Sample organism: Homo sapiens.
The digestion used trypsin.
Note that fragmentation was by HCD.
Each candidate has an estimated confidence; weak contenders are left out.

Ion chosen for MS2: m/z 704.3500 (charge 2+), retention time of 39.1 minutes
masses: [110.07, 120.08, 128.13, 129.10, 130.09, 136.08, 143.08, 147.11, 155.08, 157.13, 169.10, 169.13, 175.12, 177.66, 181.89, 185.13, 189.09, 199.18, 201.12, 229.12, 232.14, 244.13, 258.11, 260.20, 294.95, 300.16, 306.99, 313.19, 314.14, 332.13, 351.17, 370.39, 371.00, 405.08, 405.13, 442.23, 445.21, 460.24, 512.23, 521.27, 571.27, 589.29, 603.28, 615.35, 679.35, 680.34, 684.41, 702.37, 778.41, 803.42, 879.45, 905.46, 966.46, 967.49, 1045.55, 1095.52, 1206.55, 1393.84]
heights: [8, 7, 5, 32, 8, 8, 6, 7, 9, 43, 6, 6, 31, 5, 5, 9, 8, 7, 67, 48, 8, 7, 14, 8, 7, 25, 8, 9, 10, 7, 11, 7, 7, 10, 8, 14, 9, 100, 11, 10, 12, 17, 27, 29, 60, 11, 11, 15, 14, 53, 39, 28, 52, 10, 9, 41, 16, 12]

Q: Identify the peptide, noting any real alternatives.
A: ALQQ[Deamidated]YTLEPSEK
Reliability: 0.99

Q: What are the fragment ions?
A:
129.10 → y1-H2O
130.09 → y1-NH3
136.08 → imm Y
147.11 → y1
157.13 → a2
185.13 → b2
258.11 → internal-QQ[Deamidated]
313.19 → b3
314.14 → internal-EPS
442.23 → b4
460.24 → y4
571.27 → y5-H2O
603.28 → y10-H2O++
702.37 → y6
803.42 → y7
1095.52 → y9
1206.55 → y10-NH3

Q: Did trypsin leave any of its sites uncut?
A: No, none.

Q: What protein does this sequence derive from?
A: Coatomer subunit gamma-1 (COPG1, Q9Y678), residues 561 to 572.

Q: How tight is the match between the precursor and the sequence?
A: Error -5.3 ppm vs. calculated m/z 704.3537.